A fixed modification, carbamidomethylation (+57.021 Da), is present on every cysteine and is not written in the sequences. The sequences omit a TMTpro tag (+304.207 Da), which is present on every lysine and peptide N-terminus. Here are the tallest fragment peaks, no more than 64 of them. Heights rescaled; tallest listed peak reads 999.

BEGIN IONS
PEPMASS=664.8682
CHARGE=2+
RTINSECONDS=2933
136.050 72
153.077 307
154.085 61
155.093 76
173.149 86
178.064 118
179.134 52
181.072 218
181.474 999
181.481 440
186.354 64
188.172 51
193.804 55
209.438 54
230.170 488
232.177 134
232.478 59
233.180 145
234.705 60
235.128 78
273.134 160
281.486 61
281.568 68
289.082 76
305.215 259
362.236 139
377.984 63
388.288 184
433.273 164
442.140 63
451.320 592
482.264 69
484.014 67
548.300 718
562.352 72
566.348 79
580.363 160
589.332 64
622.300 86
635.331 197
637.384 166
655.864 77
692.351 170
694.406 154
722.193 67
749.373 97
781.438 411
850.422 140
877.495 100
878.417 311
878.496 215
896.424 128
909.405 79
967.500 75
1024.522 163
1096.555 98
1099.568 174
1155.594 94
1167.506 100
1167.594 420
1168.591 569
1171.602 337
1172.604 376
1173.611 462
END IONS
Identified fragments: y1 +K (451.320), y2 +E (580.363), y3 +G (637.384), y4 +G (694.406), y5 +S (781.438), y7 +AD (967.500), b1 +G (362.236), b2 +A (433.273), b3 +D (548.300), b4 +S (635.331), b5 +G (692.351), b6 +G (749.373), b7 +E (878.417), y2-H2O (562.352), a7 (850.422), prec-H2O++ (655.864), cleaved tag (305.215)
Suggested sequence: GADSGGEK
P(correct): 99%
Close rivals: none found
Chemical formula: C43[13C]14H95N11[15N]4O20
Calculated mass: 1327.7229 Da
Matched intensity: 33%
Backbone bonds with an ion: 7 of 7
Source protein: Protein PBDC1 (Pbdc1, Q9D0B6)
Position in protein: 181-188
Organism: Mus musculus
Precursor neutral mass: 1327.722 Da
Residues the ladder does not order: none

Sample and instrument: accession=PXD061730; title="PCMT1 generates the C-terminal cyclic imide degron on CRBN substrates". Species listed for the study: Homo sapiens and Mus musculus. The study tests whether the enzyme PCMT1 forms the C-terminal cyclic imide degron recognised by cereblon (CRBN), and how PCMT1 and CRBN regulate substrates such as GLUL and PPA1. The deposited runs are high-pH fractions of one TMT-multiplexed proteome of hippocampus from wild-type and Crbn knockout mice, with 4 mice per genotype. Sample details: run type: fraction series; material: hippocampus; tmt channels: wild type and Crbn knockout mice (4 each); fraction: 10. Digested with trypsin. The measurements used Orbitrap Eclipse as the mass spectrometer and HCD for fragmentation.